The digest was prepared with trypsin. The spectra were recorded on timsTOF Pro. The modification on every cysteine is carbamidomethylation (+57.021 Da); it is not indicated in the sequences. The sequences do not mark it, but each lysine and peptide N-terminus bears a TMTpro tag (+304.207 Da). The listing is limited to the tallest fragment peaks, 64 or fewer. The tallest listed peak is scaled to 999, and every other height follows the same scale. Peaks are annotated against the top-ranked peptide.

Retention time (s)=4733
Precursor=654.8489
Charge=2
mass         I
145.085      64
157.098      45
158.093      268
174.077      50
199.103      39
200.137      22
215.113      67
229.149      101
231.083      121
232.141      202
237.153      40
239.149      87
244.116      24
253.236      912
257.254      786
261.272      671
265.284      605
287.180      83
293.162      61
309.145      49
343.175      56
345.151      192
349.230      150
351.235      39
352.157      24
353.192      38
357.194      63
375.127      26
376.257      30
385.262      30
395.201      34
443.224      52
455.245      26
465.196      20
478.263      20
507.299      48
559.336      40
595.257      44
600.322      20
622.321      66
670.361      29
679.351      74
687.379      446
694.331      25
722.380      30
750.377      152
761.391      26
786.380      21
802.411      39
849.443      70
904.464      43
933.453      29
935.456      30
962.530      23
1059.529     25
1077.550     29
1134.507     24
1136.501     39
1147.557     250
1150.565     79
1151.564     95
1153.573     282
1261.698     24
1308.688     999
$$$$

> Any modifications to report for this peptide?
Modifications to report: none.

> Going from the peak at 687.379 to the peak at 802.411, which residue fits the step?
The difference is 115.032, which corresponds to aspartate (D), residue mass 115.027.

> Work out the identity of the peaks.
y2 +GR 232.141, y7 687.379, y8 +D 802.411, y9 +M 933.453, b1 +A 376.257, b2 +M 507.299, b3 +D 622.321, b4 +G 679.351, b5 +A 750.377, b6 +V 849.443, b7 +L 962.530, b8 +D 1077.550, y1-NH3 158.093, y2-NH3 215.113, y4-NH3 443.224, y7-NH3 670.361, b8-H2O 1059.529, a5 722.380, p 1308.688

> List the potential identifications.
{"AMDGAVLDGR": 0.99}

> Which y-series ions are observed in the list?
y2, y7, y8 and y9.

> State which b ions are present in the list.
b1, b2, b3, b4, b5, b6, b7 and b8.

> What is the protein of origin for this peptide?
Serine/arginine-rich splicing factor 2 (A0A8C2MYX4), residues 74 to 83.